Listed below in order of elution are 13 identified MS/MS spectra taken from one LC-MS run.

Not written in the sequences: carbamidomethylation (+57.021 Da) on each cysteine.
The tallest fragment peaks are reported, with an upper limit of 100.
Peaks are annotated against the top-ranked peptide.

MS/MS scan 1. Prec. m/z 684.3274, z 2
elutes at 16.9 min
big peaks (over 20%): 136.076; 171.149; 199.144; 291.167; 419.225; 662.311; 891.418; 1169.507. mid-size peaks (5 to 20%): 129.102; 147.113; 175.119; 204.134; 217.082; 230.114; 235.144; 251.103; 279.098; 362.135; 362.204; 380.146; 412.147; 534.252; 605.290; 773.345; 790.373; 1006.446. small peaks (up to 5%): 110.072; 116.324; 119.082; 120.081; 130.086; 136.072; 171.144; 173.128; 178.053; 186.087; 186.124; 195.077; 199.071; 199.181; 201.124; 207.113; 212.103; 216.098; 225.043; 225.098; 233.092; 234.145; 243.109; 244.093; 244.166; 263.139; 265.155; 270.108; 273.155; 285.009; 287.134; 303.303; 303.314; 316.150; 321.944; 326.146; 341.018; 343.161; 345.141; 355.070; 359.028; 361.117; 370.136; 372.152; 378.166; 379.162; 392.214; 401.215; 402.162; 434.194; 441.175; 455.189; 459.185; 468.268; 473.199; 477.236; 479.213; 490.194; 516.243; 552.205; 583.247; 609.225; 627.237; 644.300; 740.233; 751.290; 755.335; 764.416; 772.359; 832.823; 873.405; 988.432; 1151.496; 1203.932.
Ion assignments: 147.11 y1, 204.13 y2, 291.17 y3, 419.23 y5, 534.25 y6, 605.29 y7, 662.31 y8, 790.37 y9, 891.42 y10, 1169.51 y12, 199.14 b2, 362.20 b3, 477.24 b4, 1006.45 b10, 129.10 y1-18, 130.09 y1-17, 186.12 y2-18, 273.16 y3-18, 401.22 y5-18, 516.24 y6-18, 644.30 y8-18, 772.36 y9-18, 773.35 y9-17, 873.41 y10-18, 1151.50 y12-18, 988.43 b10-18, 171.15 a2, 186.09 int QG, 199.07 int DT-18, 212.10 int TQ-18, 216.10 int GAS, 217.08 int DT, 230.11 int TQ, 235.14 int VY-28, 244.09 int GAD, 251.10 int YD-28, 263.14 int VY, 279.10 int YD, 287.13 int TQG, 345.14 int DTQ, 362.14 int YDT-18, 372.15 int QGAD, 378.17 int VYD, 380.15 int YDT, 402.16 int DTQG, 479.21 int VYDT, 136.08 Y immonium
Putative peptide: VVYDTQGADGASGK (confidence 99%)

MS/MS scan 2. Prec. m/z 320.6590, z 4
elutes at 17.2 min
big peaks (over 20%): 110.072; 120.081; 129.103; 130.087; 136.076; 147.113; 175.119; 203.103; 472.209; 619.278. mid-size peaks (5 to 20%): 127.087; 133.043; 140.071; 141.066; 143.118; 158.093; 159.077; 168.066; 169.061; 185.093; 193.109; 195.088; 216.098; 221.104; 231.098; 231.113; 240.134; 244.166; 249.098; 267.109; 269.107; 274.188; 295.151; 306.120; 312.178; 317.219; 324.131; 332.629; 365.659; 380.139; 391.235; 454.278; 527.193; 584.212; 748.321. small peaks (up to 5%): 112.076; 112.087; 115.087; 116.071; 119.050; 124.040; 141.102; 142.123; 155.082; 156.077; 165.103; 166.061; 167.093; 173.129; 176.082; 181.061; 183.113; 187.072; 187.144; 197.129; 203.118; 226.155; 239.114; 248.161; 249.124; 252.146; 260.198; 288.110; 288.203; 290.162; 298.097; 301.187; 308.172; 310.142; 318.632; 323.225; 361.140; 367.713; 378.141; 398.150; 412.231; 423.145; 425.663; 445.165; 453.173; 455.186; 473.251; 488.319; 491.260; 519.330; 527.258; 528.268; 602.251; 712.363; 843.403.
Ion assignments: 147.11 y1, 260.20 y2, 317.22 y3, 454.28 y4, 712.36 y6, 843.40 y7, 129.10 y1-18, 130.09 y1-17, 143.12 a2, 306.12 int GEH-18, 308.17 int HGI, 324.13 int GEH, 380.14 int EHM-18, 398.15 int EHM, 453.17 int EEHG, 527.19 int EHME, 110.07 H immonium
Putative peptide: IGEHMEEHGIK (confidence 99%)

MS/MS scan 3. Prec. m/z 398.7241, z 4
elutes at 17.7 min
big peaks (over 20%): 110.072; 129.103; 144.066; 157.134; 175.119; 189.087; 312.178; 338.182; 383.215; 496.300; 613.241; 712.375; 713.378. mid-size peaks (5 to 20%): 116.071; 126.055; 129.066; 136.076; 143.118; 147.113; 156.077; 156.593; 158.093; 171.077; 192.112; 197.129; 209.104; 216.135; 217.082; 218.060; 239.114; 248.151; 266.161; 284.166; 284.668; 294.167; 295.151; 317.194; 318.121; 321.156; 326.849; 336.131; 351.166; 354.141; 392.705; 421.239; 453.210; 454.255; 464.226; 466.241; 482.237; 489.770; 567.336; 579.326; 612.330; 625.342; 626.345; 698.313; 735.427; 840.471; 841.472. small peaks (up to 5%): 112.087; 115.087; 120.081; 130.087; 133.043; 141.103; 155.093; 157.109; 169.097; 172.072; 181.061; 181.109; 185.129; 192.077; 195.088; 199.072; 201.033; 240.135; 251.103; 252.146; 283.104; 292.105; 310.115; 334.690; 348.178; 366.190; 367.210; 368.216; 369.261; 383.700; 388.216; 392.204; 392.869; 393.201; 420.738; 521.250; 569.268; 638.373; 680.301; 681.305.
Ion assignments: 175.12 y1, 317.19 y3, 454.26 y4, 567.34 y5, 638.37 y6, 735.43 y7, 368.22 y7^2, 157.11 y1-18, 158.09 y1-17, 283.10 b3-17, 110.07 H immonium, 112.09 R-17 immonium
Putative peptide: QNGIQTSKPALHAAR (confidence 90%)
Looks chimeric with: DTHKSEIAHR, 3+, precursor 398.54. Ions: 217.08 b2, 312.18 y2, 354.14 b3, 383.22 y3, 482.24 b4, 496.30 y4, 569.27 b5, 625.34 y5, 698.31 b6, 712.38 y6, 840.47 y7

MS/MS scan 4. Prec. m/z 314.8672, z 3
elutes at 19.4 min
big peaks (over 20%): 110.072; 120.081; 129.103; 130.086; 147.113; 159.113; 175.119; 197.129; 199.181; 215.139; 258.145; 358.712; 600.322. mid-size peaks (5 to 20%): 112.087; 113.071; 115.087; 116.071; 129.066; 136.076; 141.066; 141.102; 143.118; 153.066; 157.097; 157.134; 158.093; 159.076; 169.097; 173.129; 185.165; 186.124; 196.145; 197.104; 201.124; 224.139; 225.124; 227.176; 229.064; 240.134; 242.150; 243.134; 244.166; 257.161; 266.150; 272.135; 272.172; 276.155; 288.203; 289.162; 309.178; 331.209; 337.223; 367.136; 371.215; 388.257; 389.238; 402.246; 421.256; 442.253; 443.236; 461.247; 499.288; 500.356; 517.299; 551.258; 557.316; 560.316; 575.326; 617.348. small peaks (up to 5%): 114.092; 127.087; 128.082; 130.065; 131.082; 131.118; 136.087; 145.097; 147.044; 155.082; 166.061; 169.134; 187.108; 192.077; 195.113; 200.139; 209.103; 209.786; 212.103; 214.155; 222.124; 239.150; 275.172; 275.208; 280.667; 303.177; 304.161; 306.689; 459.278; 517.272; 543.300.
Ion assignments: 175.12 y1, 459.28 y4, 280.67 y5^2, 617.35 y6, 309.18 y6^2, 358.71 y7^2, 227.18 b2, 158.09 y1-17, 371.22 y3-17, 442.25 y4-17, 543.30 y5-17, 600.32 y6-17, 199.18 a2, 240.13 int VGT-18, 258.15 int VGT, 112.09 R-17 immonium
Putative peptide: LIVGTAGRR (confidence 99%)

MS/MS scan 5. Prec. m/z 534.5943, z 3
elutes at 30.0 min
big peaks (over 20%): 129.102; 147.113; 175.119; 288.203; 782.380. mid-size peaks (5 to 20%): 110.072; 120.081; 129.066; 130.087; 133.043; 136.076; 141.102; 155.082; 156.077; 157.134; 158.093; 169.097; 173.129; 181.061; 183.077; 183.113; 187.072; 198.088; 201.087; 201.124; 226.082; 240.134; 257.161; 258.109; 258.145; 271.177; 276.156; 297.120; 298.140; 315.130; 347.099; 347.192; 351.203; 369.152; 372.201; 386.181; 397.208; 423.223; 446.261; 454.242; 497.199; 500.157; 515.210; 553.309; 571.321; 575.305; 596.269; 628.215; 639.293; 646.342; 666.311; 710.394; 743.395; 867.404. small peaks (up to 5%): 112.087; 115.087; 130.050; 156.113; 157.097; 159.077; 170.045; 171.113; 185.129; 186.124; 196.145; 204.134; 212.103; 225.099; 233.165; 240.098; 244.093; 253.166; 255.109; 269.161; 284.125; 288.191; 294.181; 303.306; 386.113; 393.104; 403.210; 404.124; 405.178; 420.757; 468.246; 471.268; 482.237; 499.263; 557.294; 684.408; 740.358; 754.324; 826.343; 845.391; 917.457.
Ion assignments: 147.11 y1, 276.16 y2, 347.19 y3, 446.26 y4, 575.31 y5, 646.34 y6, 743.40 y7, 372.20 y7^2, 917.46 y9, 201.09 b2, 258.11 b3, 515.21 b5, 129.10 y1-18, 130.09 y1-17, 258.15 y2-18, 557.29 y5-18, 183.08 b2-18, 240.10 b3-18, 497.20 b5-18, 596.27 b6-18, 297.12 int GEQ-18, 298.14 int PAE, 315.13 int GEQ, 397.21 int PAEV, 468.25 int PAEVA
Putative peptide: EAGEQVASSPAEVAEK (confidence 99%)

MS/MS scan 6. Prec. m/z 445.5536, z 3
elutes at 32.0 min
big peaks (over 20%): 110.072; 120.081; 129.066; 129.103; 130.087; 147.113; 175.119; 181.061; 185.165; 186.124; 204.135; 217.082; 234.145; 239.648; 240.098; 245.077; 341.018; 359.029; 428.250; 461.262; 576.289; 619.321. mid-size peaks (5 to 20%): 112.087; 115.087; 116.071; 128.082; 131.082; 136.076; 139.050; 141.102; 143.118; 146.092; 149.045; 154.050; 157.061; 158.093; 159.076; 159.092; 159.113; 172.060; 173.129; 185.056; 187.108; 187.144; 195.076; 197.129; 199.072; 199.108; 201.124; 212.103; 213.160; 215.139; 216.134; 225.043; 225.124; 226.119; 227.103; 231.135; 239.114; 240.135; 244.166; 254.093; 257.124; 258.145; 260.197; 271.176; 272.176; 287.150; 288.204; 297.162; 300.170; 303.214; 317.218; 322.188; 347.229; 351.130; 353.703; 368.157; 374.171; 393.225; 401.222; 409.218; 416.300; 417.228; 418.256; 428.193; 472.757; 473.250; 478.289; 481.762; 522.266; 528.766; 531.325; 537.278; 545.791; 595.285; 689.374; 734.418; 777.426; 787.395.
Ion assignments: 175.12 y1, 478.29 y3, 239.65 y3^2, 297.16 y4^2, 353.70 y5^2, 481.76 y7^2, 545.79 y8^2, 245.08 b2, 158.09 y1-17, 461.26 y3-17, 231.14 y3-17^2, 576.29 y4-17, 689.37 y5-17, 409.22 y6-17^2, 472.76 y7-18^2, 473.25 y7-17^2, 537.28 y8-17^2, 217.08 a2, 112.09 R-17 immonium, 120.08 F immonium
Putative peptide: DEQQQLDFRR (confidence 99%)

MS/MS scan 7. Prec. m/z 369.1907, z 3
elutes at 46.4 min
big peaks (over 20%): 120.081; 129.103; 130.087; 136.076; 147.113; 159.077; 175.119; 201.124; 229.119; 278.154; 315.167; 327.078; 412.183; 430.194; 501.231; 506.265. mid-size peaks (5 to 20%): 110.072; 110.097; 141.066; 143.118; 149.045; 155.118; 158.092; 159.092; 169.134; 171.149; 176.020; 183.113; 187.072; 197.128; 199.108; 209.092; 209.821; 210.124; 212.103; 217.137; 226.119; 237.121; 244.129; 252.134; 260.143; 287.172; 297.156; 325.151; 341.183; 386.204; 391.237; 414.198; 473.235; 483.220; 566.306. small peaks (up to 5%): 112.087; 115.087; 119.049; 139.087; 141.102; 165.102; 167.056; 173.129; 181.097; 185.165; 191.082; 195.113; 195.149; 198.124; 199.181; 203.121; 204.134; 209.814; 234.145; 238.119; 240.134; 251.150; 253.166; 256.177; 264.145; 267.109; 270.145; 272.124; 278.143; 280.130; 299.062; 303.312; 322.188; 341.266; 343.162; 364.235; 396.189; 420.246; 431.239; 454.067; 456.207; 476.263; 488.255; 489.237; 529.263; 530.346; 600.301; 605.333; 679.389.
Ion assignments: 147.11 y1, 278.15 y2, 391.24 y3, 506.27 y4, 605.33 y5, 187.07 b2, 315.17 b3, 430.19 b4, 501.23 b5, 600.30 b6, 129.10 y1-18, 130.09 y1-17, 260.14 y2-18, 488.26 y4-18, 489.24 y4-17, 297.16 b3-18, 412.18 b4-18, 483.22 b5-18, 159.08 a2, 287.17 a3, 473.24 a5, 386.20 int AKDA
Putative peptide: DAKDAVDLMK (confidence 99%)

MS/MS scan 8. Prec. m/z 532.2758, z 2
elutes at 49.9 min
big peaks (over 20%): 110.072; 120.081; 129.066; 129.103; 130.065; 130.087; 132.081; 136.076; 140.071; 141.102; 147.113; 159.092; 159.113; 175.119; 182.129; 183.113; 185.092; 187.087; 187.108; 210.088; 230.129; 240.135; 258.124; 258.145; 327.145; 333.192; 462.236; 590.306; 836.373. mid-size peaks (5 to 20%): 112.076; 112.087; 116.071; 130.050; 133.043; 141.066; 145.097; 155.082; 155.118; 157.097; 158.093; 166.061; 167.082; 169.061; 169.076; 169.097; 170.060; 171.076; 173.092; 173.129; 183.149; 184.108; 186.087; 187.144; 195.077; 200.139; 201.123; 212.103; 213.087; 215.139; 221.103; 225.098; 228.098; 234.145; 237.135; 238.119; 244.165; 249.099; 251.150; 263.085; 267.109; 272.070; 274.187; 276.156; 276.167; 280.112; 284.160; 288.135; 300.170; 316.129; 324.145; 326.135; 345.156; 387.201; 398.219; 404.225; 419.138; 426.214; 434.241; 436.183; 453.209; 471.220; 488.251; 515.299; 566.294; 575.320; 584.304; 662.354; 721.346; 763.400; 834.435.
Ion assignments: 147.11 y1, 276.16 y2, 462.24 y3, 575.32 y4, 662.35 y5, 763.40 y6, 834.44 y7, 129.10 y1-18, 130.09 y1-17, 258.15 y2-18, 212.10 b2-18, 213.09 b2-17, 471.22 b5-18, 584.30 b6-18, 387.20 int SLW, 488.25 int TSLW, 159.09 W immonium
Putative peptide: QTATSLWEK (confidence 99%)

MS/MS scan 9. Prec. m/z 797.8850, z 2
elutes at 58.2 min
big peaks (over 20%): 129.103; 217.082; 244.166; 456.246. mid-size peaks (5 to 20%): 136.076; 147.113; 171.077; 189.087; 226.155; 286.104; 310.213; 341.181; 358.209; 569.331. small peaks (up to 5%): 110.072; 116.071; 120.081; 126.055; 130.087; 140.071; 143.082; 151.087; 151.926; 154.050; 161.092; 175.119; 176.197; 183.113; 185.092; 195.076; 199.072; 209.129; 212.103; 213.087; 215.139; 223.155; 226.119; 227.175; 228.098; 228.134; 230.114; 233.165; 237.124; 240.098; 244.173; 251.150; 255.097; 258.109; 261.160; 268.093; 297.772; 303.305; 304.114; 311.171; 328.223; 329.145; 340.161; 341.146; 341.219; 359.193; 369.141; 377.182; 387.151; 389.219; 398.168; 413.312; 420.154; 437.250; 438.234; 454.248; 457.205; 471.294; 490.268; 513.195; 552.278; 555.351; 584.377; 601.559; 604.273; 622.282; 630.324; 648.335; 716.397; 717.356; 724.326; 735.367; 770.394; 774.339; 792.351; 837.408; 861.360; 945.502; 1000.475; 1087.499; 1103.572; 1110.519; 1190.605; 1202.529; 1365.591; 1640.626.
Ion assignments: 147.11 y1, 244.17 y2, 359.19 y3, 456.25 y4, 569.33 y5, 716.40 y6, 945.50 y8, 1103.57 y10, 1190.61 y11, 217.08 b2, 304.11 b3, 129.10 y1-18, 130.09 y1-17, 226.16 y2-18, 341.18 y3-18, 438.23 y4-18, 199.07 b2-18, 286.10 b3-18, 387.15 b4-18, 861.36 b9-18, 189.09 a2, 185.09 int PD-28, 212.10 int TQ-18, 213.09 int PD, 230.11 int TQ, 233.17 int FI-28, 261.16 int FI, 377.18 int TQF, 389.22 int QFI, 490.27 int TQFI, 120.08 F immonium
Putative peptide: SESTSGTTQFIPDPK (confidence 99%)

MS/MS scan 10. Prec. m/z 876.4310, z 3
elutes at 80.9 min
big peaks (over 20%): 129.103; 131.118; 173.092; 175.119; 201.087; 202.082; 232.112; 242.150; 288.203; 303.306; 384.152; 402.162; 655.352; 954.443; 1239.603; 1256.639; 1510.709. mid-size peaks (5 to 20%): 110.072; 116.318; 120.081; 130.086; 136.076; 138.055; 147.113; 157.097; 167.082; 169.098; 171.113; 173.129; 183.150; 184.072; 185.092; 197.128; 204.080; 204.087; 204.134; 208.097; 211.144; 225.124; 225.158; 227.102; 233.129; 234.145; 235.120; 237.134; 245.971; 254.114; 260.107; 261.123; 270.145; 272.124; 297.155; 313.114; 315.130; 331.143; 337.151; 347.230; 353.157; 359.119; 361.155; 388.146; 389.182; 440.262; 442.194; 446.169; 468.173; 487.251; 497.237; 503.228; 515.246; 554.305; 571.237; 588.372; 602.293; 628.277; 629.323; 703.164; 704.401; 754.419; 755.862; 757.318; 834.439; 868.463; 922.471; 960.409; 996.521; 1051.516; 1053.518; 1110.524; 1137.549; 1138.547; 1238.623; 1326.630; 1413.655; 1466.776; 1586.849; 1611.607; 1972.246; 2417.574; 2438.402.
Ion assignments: 147.11 y1, 204.13 y2, 440.26 y4, 554.31 y5, 655.35 y6, 754.42 y7, 868.46 y8, 996.52 y9, 1256.64 y11, 1466.78 y13, 201.09 b2, 315.13 b3, 402.16 b4, 515.25 b5, 960.41 b9, 129.10 y1-18, 130.09 y1-17, 1238.62 y11-18, 1239.60 y11-17, 384.15 b4-18, 497.24 b5-18, 757.32 b7-17, 173.09 a2, 487.25 a5, 331.14 int CVA, 353.16 int TNH, 361.16 int SIC, 388.15 int ADSN, 389.18 int PYQ, 446.17 int CVAD, 503.23 int PYQN, 602.29 int PYQNV, 110.07 H immonium, 136.08 Y immonium
Putative peptide: AENSICVADSNPLPYQNVTNHVGK (confidence 90%)

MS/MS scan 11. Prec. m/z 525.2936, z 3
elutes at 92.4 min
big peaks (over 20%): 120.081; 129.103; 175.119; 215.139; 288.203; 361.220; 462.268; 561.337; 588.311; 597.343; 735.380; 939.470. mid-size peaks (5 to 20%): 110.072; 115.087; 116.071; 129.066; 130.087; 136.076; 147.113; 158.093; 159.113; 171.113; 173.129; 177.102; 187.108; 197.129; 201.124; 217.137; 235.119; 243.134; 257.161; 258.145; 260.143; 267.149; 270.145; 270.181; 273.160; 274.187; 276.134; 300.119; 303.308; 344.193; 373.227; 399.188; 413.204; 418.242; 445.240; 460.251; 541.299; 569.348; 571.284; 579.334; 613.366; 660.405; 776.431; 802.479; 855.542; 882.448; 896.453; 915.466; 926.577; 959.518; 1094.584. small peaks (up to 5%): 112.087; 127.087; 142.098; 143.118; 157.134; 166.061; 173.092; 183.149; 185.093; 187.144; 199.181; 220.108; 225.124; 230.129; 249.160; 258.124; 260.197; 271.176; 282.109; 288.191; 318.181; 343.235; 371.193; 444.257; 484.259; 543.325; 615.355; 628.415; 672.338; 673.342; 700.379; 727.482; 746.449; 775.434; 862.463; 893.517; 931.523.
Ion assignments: 175.12 y1, 274.19 y2, 361.22 y3, 462.27 y4, 561.34 y5, 660.41 y6, 775.43 y7, 862.46 y8, 959.52 y9, 243.13 b2, 615.36 b5, 700.38 b13^2, 158.09 y1-17, 257.16 y2-17, 344.19 y3-17, 444.26 y4-18, 445.24 y4-17, 543.33 y5-18, 225.12 b2-18, 484.26 b4-18, 597.34 b5-18, 896.45 b8-18, 1094.58 b10-18, 215.14 a2, 282.11 int PSD-18, 300.12 int PSD, 373.23 int LMK, 399.19 int PSDV, 413.20 int LPSD, 112.09 R-17 immonium
Putative peptide: ELMKLPSDVVTSVR (confidence 99%)

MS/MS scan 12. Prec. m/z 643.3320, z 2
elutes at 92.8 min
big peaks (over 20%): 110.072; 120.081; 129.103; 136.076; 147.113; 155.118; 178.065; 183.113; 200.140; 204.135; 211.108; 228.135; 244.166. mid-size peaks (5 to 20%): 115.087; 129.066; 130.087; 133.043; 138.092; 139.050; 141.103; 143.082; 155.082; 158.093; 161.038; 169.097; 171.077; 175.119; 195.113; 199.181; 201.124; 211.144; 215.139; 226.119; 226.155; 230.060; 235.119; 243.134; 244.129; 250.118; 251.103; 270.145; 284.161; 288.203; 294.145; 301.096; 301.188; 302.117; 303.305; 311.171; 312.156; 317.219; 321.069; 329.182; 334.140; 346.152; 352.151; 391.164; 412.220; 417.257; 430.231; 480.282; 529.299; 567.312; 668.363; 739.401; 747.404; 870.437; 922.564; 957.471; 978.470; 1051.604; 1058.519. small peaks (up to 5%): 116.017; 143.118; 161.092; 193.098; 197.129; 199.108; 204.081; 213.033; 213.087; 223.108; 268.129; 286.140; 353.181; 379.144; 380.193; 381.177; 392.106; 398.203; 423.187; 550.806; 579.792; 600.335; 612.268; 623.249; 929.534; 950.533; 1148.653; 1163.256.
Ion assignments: 147.11 y1, 204.14 y2, 317.22 y3, 480.28 y4, 567.31 y5, 668.36 y6, 739.40 y7, 870.44 y8, 957.47 y9, 1058.52 y10, 228.14 b2, 329.18 b3, 129.10 y1-18, 130.09 y1-17, 211.11 b2-17, 311.17 b3-18, 312.16 b3-17, 398.20 b4-18, 200.14 a2, 301.19 a3, 334.14 int TSY-18, 352.15 int TSY, 391.16 int TSMA, 423.19 int ATSY, 136.08 Y immonium
Putative peptide: NLTSMATSYLGK (confidence 99%)
Looks chimeric with: CCAADDKEACFAVEGPK, 3+, precursor 643.27. Ions: 244.17 y2, 321.07 b2, 392.11 b3, 430.23 y4, 529.30 y5, 600.34 y6, 747.40 y7, 978.47 y9

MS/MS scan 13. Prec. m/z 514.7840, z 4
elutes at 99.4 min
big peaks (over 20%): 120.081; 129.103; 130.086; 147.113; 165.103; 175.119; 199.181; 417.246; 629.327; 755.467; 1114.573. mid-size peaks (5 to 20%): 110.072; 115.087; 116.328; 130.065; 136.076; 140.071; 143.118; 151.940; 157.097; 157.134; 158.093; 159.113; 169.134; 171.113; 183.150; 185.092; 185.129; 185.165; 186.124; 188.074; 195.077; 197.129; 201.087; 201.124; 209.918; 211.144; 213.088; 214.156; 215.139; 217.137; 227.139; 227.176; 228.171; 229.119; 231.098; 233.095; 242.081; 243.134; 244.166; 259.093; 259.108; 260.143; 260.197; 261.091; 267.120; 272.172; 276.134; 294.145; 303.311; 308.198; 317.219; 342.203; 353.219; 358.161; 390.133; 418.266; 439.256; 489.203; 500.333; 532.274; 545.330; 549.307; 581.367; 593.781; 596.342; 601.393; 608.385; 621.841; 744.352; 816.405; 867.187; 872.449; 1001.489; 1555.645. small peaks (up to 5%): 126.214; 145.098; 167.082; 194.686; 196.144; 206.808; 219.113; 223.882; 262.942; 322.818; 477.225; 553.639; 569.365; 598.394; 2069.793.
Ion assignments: 175.12 y1, 417.25 y3, 532.27 y4, 629.33 y5, 744.35 y6, 872.45 y7, 1001.49 y8, 1114.57 y9, 621.84 y10^2, 227.18 b2, 158.09 y1-17, 199.18 a2, 358.16 int EEV, 390.13 int MEE, 489.20 int MEEV
Putative peptide: IIMEEVVKLEKDPDLER (confidence 99%)

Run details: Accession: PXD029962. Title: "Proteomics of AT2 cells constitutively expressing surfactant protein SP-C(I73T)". Organism of origin: Mus musculus. AT2 cells isolated, proteins extracted by MPLEx, reduced, alkylated, trypsin digested, C18 desalted; nanoLC (70 cm C18) on Q Exactive HF-X, data-dependent HCD, label-free. Sample conditions: strain: C57BL/6J; material: isolated lung alveolar type 2 cells; genotype: wild type (WT/CreERT). Digestion of the proteins employed trypsin. Fragmentation was carried out by HCD.